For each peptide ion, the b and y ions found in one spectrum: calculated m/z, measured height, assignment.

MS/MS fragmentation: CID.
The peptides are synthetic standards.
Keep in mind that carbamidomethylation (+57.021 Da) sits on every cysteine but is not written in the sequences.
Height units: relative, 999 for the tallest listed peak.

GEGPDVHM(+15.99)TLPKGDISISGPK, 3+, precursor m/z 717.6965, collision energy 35
244.0928 38 b3
244.1656 38 y2
294.6712 6 y6 2+
301.1870 18 y3
341.1456 48 b4
346.6536 2 b7 2+
351.2133 4 y7 2+
388.2191 29 y4
420.1713 56 b8 2+
437.2375 9 y9 2+
456.1725 51 b5
501.2849 67 y10 2+
501.3031 67 y5
527.2371 33 b10 2+
549.8113 605 y11 2+
555.2409 103 b6
575.7635 16 b11 2+
588.3351 69 y6
606.3533 45 y12 2+
639.8110 32 b12 2+
668.3217 27 b13 2+
692.2998 150 b7
701.4192 122 y7
730.3949 151 y14 2+
798.9243 999 y15 2+
816.4462 91 y8
839.3352 104 b8
848.4586 400 y16 2+
873.4677 350 y9
905.9720 202 y17 2+
925.9513 12 b18 2+
940.3829 50 b9
954.4620 276 b19 2+
954.4984 276 y18 2+
983.0092 552 y19 2+
1001.5626 39 y10
1002.9884 52 b20 2+
1047.5304 5 y20 2+
1053.4669 252 b10
1098.6154 187 y11
1150.5198 5 b11
1211.6995 1 y12
1278.6147 2 b12
1312.7471 64 y13
1450.6631 3 b14
1459.7825 4 y14
1563.7472 2 b15

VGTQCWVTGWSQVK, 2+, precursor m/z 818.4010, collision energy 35
246.1812 28 y2
258.1448 9 b3
374.2398 51 y3
386.2034 35 b4
403.2138 7 y7 2+
452.7480 4 y8 2+
461.2718 490 y4
546.2341 48 b5
625.8030 17 y10 2+
647.3511 169 y5
689.8323 49 y11 2+
704.3726 614 y6
732.3134 96 b6
740.3561 131 y12 2+
768.8668 27 y13 2+
805.4203 999 y7
831.3818 74 b7
904.4887 538 y8
932.4294 70 b8
989.4509 45 b9
1090.5680 492 y9
1175.5303 186 b10
1250.5986 376 y10
1262.5623 38 b11
1378.6572 20 y11
1390.6208 52 b12
1479.7050 3 y12
1489.6892 86 b13
1536.7263 3 y13

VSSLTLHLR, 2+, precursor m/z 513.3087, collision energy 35
175.1190 144 y1
187.1077 92 b2
269.6766 30 y4 2+
274.1397 51 b3
288.2030 196 y2
320.2005 111 y5 2+
376.7425 142 y6 2+
387.2238 48 b4
420.2585 999 y7 2+
425.2619 588 y3
426.2529 189 b8 2+
463.7745 954 y8 2+
488.2715 59 b5
538.3460 550 y4
601.3555 69 b6
639.3937 955 y5
738.4145 130 b7
752.4777 225 y6
839.5098 430 y7
851.4985 132 b8
926.5418 122 y8

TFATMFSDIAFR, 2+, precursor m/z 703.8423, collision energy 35
249.1234 117 b2
320.1605 87 b3
322.1874 176 y2
393.2245 212 y3
421.2082 74 b4
428.2216 5 y7 2+
493.7419 19 y8 2+
506.3085 233 y4
544.2657 13 y9 2+
552.2487 145 b5
579.7842 45 y10 2+
621.3355 204 y5
653.3184 37 y11 2+
708.3675 179 y6
786.3491 37 b7
855.4359 999 y7
901.3760 57 b8
986.4764 386 y8
1014.4601 95 b9
1085.4972 129 b10
1087.5240 321 y9
1158.5612 416 y10
1232.5657 55 b11
1305.6296 1 y11

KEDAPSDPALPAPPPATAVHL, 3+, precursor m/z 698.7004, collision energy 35
258.1448 5 b2
269.1608 9 y2
270.6606 1 y5 2+
271.1345 2 b5 2+
354.7056 13 y7 2+
372.1639 7 b7 2+
373.1718 4 b3
403.2320 30 y8 2+
439.2664 3 y4
444.2089 38 b4
451.7584 436 y9 2+
456.2089 19 b9 2+
487.2769 8 y10 2+
512.7509 149 b10 2+
535.8033 999 y11 2+
540.3140 5 y5
541.2617 11 b5
561.2773 74 b11 2+
592.3453 76 y12 2+
596.7958 465 b12 2+
611.3511 11 y6
628.2937 13 b6
645.3223 45 b13 2+
676.3903 56 y14 2+
693.8486 2 b14 2+
708.4039 18 y7
733.9037 1 y15 2+
742.3750 2 b15 2+
743.3206 22 b7
777.4197 1 y16 2+
805.4567 53 y8
825.9461 7 y17 2+
828.4174 2 b17 2+
840.3734 10 b8
863.9360 2 b18 2+
902.5094 390 y9
911.4105 99 b9
913.4702 16 b19 2+
918.9781 17 y19 2+
973.5466 26 y10
981.9996 14 b20 2+
983.4995 71 y20 2+
1024.4945 510 b10
1070.5994 162 y11
1121.5474 1 b11
1183.6833 4 y12
1192.5845 89 b12

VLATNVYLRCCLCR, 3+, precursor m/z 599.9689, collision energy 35
168.0784 1 y2 2+
175.1190 2 y1
213.1598 62 b2
284.1969 11 b3
335.1496 3 y2
385.2445 7 b4
448.2337 4 y3
462.7017 30 y6 2+
499.2875 7 b5
515.8058 6 b9 2+
519.2437 18 y7 2+
595.8212 1 b10 2+
600.7754 1 y8 2+
608.2643 3 y4
650.3096 28 y9 2+
675.8365 1 b11 2+
707.3311 53 y10 2+
757.8549 123 y11 2+
761.4192 5 b7
768.2950 10 y5
793.3734 999 y12 2+
812.3939 4 b13 2+
849.9155 78 y13 2+
874.5033 6 b8
924.3961 1 y6
1030.6044 1 b9
1037.4801 1 y7

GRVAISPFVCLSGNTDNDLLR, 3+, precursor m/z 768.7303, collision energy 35
249.1634 15 b5 2+
258.6606 6 y4 2+
288.2030 155 y2
313.1983 24 b3
341.2057 52 b7 2+
373.1956 16 y6 2+
384.2354 61 b4
401.2871 126 y3
414.7400 127 b8 2+
423.7194 19 y7 2+
464.2742 146 b9 2+
480.7409 86 y8 2+
497.3195 372 b5
509.2516 243 y9 2+
516.3140 333 y4
544.2895 955 b10 2+
552.7676 336 y10 2+
584.3515 241 b6
600.8315 757 b11 2+
609.3097 265 y11 2+
630.3569 316 y5
644.3475 989 b12 2+
672.8583 239 b13 2+
681.4042 112 b7
689.3250 344 y12 2+
729.8798 713 b14 2+
738.8592 212 y13 2+
745.3839 639 y6
780.4036 244 b15 2+
812.3934 38 y14 2+
828.4727 278 b8
837.9171 249 b16 2+
846.4316 555 y7
860.9198 155 y15 2+
894.9385 210 b17 2+
904.4358 244 y16 2+
927.5411 468 b9
952.4520 248 b18 2+
960.4745 305 y8
996.4964 82 y18 2+
1008.9940 246 b19 2+
1017.4960 999 y9
1046.0306 57 y19 2+
1065.5360 885 b20 2+
1087.5717 723 b10
1104.5280 813 y10
1124.0812 19 y20 2+
1200.6558 307 b11
1217.6121 132 y11
1287.6877 88 b12
1344.7092 73 b13
1377.6427 124 y12
1476.7111 10 y13
1720.8323 5 y15

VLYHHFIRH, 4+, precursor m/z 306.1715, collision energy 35
142.4255 7 y3 3+
156.0768 58 y1
191.4483 2 y4 3+
213.1346 59 y3 2+
213.1598 59 b2
217.4518 4 b5 3+
237.1346 62 y5 3+
257.1446 22 b4 2+
266.4746 1 b6 3+
282.8209 27 y6 3+
286.6688 55 y4 2+
304.1693 1 b7 3+
312.1779 14 y2
325.6741 36 b5 2+
337.1754 927 y7 3+
355.1983 75 y5 2+
356.2030 82 b8 3+
374.8700 999 y8 3+
399.2083 5 b6 2+
423.7277 108 y6 2+
425.2619 23 y3
455.7503 2 b7 2+
505.2594 56 y7 2+
513.2820 6 b4
533.8009 1 b8 2+
572.3303 7 y4
709.3893 1 y5

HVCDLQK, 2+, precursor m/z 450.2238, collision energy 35
147.1128 195 y1
237.1346 549 b2
252.1448 22 y4 2+
275.1714 41 y2
313.1418 50 b5 2+
332.1602 44 y5 2+
388.2554 812 y3
503.2824 209 y4
512.1922 801 b4
625.2762 190 b5
663.3130 999 y5
753.3348 448 b6
762.3815 348 y6

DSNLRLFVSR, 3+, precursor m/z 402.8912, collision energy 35
175.1190 181 y1
181.1133 31 y3 2+
203.0663 166 b2
254.6475 111 y4 2+
262.1510 182 y2
293.6508 139 b5 2+
311.1896 288 y5 2+
317.1092 31 b3
350.1928 107 b6 2+
361.2194 648 y3
389.2401 327 y6 2+
423.7271 224 b7 2+
430.1932 25 b4
445.7822 487 y7 2+
473.2613 197 b8 2+
502.8036 999 y8 2+
508.2878 211 y4
546.3196 78 y9 2+
586.2944 108 b5
621.3719 259 y5
699.3784 67 b6
846.4468 11 b7
945.5153 1 b8

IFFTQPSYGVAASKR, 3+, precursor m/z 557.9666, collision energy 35
175.1190 10 y1
231.1452 3 y4 2+
261.1598 107 b2
303.2139 5 y2
316.1979 7 y6 2+
390.2459 5 y3
408.2282 26 b3
426.2403 8 y8 2+
461.2831 12 y4
469.7563 5 y9 2+
509.2758 37 b4
518.2827 125 y10 2+
532.3202 56 y5
582.3120 55 y11 2+
631.3886 1 y6
632.8359 186 y12 2+
637.3344 34 b5
688.4100 7 y7
706.3701 999 y13 2+
749.3904 5 b14 2+
779.9042 103 y14 2+
821.4192 1 b7
851.4734 5 y8
1035.5582 3 y10
1041.5040 7 b9
1140.5724 3 b10

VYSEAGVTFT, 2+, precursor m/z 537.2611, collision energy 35
263.1390 39 b2
267.1339 42 y2
350.1711 212 b3
368.1816 472 y3
467.2500 75 y4
479.2137 168 b4
524.2715 154 y5
550.2507 80 b5
595.3086 102 y6
607.2722 75 b6
706.3406 999 b7
724.3512 22 y7
807.3883 79 b8
811.3832 34 y8
954.4567 112 b9
974.4465 14 y9

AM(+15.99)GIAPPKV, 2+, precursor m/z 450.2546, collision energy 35
219.0798 146 b2
246.1812 37 y2
256.1656 6 y5 2+
276.1013 78 b3
341.2183 5 y7 2+
343.2340 103 y3
389.1853 374 b4
391.7151 142 b8 2+
414.7360 110 y8 2+
440.2867 999 y4
460.2224 285 b5
511.3239 631 y5
557.2752 73 b6
624.4079 47 y6
654.3279 60 b7
681.4294 650 y7
782.4229 35 b8
828.4648 3 y8

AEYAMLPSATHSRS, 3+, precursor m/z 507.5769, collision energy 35
175.0951 2 y3 2+
201.0870 152 b2
262.1510 4 y2
294.1484 2 y5 2+
329.6670 2 y6 2+
349.1830 5 y3
364.1503 68 b3
373.1830 8 y7 2+
421.7094 215 y8 2+
435.1874 87 b4
478.2514 199 y9 2+
486.2419 14 y4
543.7717 290 y10 2+
566.2279 37 b5
579.2902 271 y11 2+
586.7739 2 b11 2+
587.2896 7 y5
630.2899 6 b12 2+
658.3267 8 y6
660.8219 999 y12 2+
679.3120 34 b6
708.3405 63 b13 2+
725.3432 27 y13 2+
745.3588 9 y7
776.3647 2 b7
842.4115 29 y8
863.3968 1 b8
934.4339 1 b9
955.4955 2 y9